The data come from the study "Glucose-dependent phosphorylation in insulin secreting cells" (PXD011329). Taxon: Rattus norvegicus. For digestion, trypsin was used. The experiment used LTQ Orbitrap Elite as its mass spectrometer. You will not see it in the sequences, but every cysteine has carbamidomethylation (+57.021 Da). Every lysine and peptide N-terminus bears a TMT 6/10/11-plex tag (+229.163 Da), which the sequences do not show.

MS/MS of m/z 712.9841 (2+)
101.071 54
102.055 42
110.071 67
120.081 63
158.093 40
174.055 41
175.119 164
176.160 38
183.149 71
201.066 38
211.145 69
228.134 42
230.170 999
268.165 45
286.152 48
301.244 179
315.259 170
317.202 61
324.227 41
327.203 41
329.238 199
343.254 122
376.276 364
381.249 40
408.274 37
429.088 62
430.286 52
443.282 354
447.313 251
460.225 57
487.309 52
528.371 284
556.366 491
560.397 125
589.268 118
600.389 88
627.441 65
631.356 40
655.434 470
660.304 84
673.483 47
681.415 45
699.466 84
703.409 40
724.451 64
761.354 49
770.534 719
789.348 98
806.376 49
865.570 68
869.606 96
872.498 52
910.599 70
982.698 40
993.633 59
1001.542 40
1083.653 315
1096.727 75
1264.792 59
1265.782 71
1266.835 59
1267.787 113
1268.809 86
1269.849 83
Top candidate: VNIVPLIAK, probability 95%
Share of listed intensity explained: 63% | Backbone bonds with an ion: 8 of 8
Matched peaks: [(183.15, "internal-PL-CO"), (211.15, "internal-PL"), (228.13, "internal-NI"), (230.17, "whole tag"), (301.24, "a1"), (324.23, "internal-PLI"), (327.20, "internal-NIV"), (329.24, "b1"), (376.28, "y1"), (430.29, "y2-NH3"), (443.28, "b2"), (447.31, "y2"), (528.37, "a3"), (556.37, "b3"), (560.40, "y3"), (627.44, "a4"), (655.43, "b4"), (673.48, "y4"), (770.53, "y5"), (865.57, "b6"), (869.61, "y6"), (1096.73, "y8")]